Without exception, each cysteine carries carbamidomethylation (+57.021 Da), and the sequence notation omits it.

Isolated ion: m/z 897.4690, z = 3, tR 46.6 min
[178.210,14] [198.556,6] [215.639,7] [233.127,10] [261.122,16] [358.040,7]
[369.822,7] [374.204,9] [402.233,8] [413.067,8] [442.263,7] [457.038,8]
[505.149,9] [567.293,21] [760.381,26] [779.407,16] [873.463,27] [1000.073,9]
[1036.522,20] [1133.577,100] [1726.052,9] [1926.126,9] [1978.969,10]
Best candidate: AKIELSSAQSTDVNLPYITADATGPK (0.60); alternatively none of these (0.40)
Observed mass: 2689.385 Da
Peak annotations: 402.233 -> y4 | 760.381 -> y8 | 873.463 -> y9 +I | 1036.522 -> y10 +Y | 1133.577 -> y11 +P | 567.293 -> y11(2+) | 442.263 -> b4 | 779.407 -> b15(2+) | 233.127 -> int. PY-CO | 261.122 -> int. PY | 374.204 -> int. LPY

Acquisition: Digestion of the proteins employed trypsin. Measured on Orbitrap Fusion Lumos (HCD).